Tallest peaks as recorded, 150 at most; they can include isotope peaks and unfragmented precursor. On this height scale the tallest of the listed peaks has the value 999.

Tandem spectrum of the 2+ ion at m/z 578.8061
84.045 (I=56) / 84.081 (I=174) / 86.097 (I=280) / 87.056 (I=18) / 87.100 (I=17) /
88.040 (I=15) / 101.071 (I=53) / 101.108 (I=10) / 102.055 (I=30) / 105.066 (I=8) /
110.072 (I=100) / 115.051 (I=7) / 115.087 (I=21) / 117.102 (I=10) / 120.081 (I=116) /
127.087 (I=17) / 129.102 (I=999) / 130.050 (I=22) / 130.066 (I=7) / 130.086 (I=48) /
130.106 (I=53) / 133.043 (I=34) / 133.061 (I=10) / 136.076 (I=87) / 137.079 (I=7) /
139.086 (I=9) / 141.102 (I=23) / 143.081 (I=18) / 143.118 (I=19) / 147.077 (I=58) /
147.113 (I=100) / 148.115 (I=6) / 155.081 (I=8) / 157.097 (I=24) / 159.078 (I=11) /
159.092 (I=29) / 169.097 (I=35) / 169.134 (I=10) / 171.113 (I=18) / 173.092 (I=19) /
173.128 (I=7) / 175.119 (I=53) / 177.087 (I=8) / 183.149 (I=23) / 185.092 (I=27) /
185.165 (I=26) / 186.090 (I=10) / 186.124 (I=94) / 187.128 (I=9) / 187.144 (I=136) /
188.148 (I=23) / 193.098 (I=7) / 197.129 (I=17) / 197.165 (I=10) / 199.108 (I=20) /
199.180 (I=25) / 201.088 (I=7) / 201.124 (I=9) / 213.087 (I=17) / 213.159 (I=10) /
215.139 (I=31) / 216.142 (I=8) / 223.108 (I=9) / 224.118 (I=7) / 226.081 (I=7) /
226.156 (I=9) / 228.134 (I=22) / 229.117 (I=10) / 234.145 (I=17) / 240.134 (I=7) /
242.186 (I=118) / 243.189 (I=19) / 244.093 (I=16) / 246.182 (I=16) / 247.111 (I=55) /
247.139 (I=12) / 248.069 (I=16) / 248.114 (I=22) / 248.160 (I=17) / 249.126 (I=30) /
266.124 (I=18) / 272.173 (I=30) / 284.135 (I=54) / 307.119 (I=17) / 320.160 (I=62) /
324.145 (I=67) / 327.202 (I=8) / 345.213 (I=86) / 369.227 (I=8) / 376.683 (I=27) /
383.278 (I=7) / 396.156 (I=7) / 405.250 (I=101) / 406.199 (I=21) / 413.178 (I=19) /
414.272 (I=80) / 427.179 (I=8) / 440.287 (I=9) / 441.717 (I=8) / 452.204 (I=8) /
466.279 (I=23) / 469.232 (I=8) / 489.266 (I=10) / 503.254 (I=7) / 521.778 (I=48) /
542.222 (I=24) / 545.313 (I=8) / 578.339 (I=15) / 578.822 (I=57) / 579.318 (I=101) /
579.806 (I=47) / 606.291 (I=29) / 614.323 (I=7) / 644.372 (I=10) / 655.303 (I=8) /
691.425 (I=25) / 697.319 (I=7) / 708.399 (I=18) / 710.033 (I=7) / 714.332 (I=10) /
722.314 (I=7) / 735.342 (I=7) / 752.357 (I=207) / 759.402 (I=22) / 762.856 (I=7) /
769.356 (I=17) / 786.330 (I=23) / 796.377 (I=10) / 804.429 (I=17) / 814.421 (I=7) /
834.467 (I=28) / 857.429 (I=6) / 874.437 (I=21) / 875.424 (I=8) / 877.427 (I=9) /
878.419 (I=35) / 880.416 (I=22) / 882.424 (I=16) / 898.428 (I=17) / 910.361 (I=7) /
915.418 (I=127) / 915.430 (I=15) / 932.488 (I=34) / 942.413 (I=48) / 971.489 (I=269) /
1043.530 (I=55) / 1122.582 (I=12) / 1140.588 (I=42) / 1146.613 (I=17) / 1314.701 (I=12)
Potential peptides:
1. GKPDDVMPGIK | high, 99%
Elemental formula: C50H85N13O16S | Error: +1.6 ppm | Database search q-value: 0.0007 | Order not shown by the fragments: G1-K2, P8-I10
Peaks accounted for:
147.113 → y1 +K
414.272 → y4 +PGI
545.313 → y5 +M
644.372 → y6 +V
759.402 → y7 +D
874.437 → y8 +D
971.489 → y9 +P
186.124 → b2 +GK
129.102 → y1-H2O
130.086 → y1-NH3
242.186 → y2-H2O
169.097 → b2-NH3
84.081 → imm(K-NH3)
86.097 → imm(L/I)
88.040 → imm(D)
101.108 → imm(K)
87.100 → imm(L/I) iso1
148.115 → y1 iso1
187.128 → b2 iso1
243.189 → y2-H2O iso1

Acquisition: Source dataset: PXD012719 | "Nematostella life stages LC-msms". The sample derives from Nematostella vectensis. Digestion enzyme: trypsin. For these measurements the instrument was Q Exactive. Fragment m/z values are singly charged equivalents where a charge could be assigned, and as recorded otherwise.